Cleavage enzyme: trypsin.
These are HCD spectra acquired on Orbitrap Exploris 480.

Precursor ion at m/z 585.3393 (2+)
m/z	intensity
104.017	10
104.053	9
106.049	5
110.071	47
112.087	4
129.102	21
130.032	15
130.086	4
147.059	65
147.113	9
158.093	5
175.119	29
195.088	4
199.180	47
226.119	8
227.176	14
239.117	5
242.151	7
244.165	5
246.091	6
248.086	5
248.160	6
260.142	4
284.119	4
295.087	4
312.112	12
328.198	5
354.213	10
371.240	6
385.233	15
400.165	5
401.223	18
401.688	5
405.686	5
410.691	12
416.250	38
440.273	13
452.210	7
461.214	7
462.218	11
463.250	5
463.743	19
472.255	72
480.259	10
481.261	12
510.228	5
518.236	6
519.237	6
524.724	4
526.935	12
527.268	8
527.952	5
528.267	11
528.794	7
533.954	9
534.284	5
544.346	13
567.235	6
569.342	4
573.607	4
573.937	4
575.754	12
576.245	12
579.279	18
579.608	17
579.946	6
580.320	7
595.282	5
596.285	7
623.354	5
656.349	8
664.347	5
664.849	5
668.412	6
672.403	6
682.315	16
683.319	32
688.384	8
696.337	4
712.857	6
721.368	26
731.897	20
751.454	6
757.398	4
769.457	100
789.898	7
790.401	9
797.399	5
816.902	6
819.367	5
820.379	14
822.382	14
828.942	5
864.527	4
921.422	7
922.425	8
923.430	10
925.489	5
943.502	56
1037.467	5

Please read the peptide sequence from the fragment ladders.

The uncharged mass of the precursor at m/z 585.3393 (2+) is 1168.664 Da.

y-ion series, C-terminus onward, starting at 19.018 (water plus a proton):
y1 147.113: +128.095 = K
y2 248.160: +101.047 = T
y4 416.250: +168.090 = a gap (could be A + P, in either order)
y5 544.346: +128.096 = K
y6 672.403: +128.057 = Q
y7 769.457: +97.054 = P
y 943.502: +174.045 = a gap (could be A + C, or S + S, in either order)
End of the y ladder to MH+: 226.17 = possibly L/I + L/I

b ions read from the N-terminal end; the starting point is a proton (1.007):
b2 227.176: +226.169 = possibly L/I + L/I
b 401.223: +174.047 = a gap (could be A + C, or S + S, in either order)

So far the sequence reads <gap 226.169><gap 174.047>PQK<gap 168.090>TK, with masses in place of the unread parts.

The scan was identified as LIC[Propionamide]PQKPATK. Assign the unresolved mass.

226.169: LI, 226.168 by calculation
174.047: C[Propionamide], 174.046 by calculation
168.090: PA, 168.090 by calculation
Total: 1168.664 Da calculated, 1168.664 Da from the precursor.

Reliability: strong, 90%
Annotation:
- y1 +K, 147.113
- y2 +T, 248.160
- y4 +PA, 416.250
- y5 +K, 544.346
- y6 +Q, 672.403
- y7 +P, 769.457
- y7(2+), 385.233
- y8 +C[Propionamide], 943.502
- y8(2+), 472.255
- y9(2+) +I, 528.794
- b2 +LI, 227.176
- b3 +C[Propionamide], 401.223
- y1-H2O, 129.102
- y1-NH3, 130.086
- y7-H2O, 751.454
- y8-H2O, 925.489
- y8-H2O(2+), 463.250
- y8-NH3(2+), 463.743
- b4-H2O, 480.259
- a2, 199.180
- int PQK, 354.213
- int C[Propionamide]PQ, 400.165
- int PQKPAT, 623.354